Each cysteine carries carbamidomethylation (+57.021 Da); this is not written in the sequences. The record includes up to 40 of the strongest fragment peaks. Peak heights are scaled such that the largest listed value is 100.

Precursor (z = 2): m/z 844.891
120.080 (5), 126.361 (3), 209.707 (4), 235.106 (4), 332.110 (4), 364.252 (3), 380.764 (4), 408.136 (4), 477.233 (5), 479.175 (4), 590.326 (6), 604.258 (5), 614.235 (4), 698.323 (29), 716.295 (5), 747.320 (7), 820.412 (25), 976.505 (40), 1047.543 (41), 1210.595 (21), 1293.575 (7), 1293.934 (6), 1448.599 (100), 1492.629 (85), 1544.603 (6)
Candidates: {"FSDEYAGVTELGTSGR": 0.90}
Mods: none
Theoretical neutral mass: 1687.7689 Da
Explained intensity: 37%
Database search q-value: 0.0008
Order not fixed by the main ion series: F1-S2, D3-E4, G7-V8, T9-E10, G12-R16
Peak annotations:
Imm-F 120.080
b2 235.106
internal SDE 332.110
internal DEY 408.136
y5 477.233
b4 479.175
y6 590.326
y8 820.412
y10 976.505
y11 1047.543
y12 1210.595

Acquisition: The origin of the sample is Paramecium tetraurelia. Proteolysis: trypsin. Instrument: timsTOF Pro 2.